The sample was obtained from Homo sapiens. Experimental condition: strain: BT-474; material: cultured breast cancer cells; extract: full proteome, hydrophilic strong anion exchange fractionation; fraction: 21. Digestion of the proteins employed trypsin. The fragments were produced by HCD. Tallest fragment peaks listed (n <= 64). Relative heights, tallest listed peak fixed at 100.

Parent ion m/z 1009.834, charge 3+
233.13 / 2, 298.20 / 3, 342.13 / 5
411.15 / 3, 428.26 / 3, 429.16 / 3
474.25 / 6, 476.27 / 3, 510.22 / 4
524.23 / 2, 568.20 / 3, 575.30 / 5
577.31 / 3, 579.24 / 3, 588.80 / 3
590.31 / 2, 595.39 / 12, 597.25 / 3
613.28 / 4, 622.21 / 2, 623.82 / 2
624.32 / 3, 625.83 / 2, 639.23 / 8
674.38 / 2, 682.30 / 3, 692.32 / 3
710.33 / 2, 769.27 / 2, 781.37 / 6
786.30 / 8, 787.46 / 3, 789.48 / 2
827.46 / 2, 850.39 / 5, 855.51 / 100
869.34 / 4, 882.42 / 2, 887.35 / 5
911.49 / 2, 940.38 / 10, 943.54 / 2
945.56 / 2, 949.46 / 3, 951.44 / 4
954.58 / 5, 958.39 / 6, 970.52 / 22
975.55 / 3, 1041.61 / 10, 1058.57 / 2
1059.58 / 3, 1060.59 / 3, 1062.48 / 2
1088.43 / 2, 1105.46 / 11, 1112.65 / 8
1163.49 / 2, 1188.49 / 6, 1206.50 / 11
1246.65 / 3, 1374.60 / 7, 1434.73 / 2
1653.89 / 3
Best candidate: (+43.01)-HEEEAFTAFTPAPEDSLASVPYPPLLR
P(correct): 90%
Lower-ranked matches: none found
Chemical formula: C138H203N33O44
Intensity explained: 65%
Bond coverage: 13 of 26
Protein match: Small ribosomal subunit protein mS34 (MRPS34, P82930)
Taxon: Homo sapiens
Order not shown by the fragments: H1-E4, P11-A12, P13-L17, P21-Y22, P23-R27
Fragment ions: y5 595.39 | y7 855.51 | y7^2 428.26 | y8 954.58 | y9 1041.61 | y10 1112.65 | y15 1653.89 | y17^2 911.49 | b4 568.20 | b5 639.23 | b6 786.30 | b7 887.35 | b8 958.39 | b9 1105.46 | b10 1206.50 | b12 1374.60 | b7-H2O 869.34 | b8-H2O 940.38 | b10-H2O 1188.49 | int. PED 342.13 | int. PEDS 429.16 | int. PAPED 510.22 | int. PAPEDS 597.25 | int. PEDSLA 613.28